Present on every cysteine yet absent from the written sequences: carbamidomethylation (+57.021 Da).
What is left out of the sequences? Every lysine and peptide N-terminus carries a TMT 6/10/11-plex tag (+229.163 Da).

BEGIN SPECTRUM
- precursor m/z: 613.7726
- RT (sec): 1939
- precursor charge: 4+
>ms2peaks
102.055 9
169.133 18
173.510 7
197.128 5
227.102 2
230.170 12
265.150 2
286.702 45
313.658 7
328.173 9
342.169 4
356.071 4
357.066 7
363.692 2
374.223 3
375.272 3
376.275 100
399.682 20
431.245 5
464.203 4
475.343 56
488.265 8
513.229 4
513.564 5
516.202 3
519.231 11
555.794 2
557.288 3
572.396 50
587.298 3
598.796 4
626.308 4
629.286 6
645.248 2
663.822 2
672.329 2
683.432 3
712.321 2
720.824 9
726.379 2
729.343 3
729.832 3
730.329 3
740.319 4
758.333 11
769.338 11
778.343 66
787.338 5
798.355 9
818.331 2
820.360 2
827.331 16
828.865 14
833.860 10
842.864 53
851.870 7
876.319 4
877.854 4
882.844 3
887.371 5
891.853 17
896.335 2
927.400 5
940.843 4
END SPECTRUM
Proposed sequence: GSGGS[Phospho]S[Phospho]GDELREDDEPVK - 0.99
Modified residues: phosphorylation on S5 and phosphorylation on S6 | Molecular formula: C88[13C]8H158N24[15N]2O44P2 | Monoisotopic mass: 2451.0610 Da | Precursor error: +0.1 ppm | Explained intensity: 51% | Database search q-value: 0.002 | Protein match: Hepatoma-derived growth factor-related protein 2 (HDGFL2, Q7Z4V5) | Location: 365-382 | Order not shown by the fragments: G1-S2, S5-D14
Peak assignments:
ion	m/z
y1+	376.275
y2+	475.343
y3+	572.396
y3++	286.702
int(PV-CO)	169.133
b15-H3PO4++	891.853
b14-H3PO4++	827.331
tag ion	230.170
Imm-E	102.055
b4+	488.265
b3+	431.245
int(PV)	197.128
b15++	940.843
b14++	876.319
int(REDD)	516.202
b2+	374.223
b5-H3PO4+	557.288
y4-H2O+	683.432
int(EP)	227.102
b8-H3PO4+	896.335

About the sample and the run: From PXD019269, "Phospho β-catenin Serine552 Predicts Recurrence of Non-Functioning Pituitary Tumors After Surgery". This one is from Homo sapiens. Sample conditions: material: pituitary tumour tissue; clinical group: non-functioning pituitary tumour; extract: TiO2 phosphopeptide enrichment; tmt channels: non-invasive/non-recurrent (126), invasive (127, 129), recurrent (130); fraction: bRPLC fraction 11. The digesting enzyme was trypsin. Data were collected with HCD fragmentation on LTQ Orbitrap.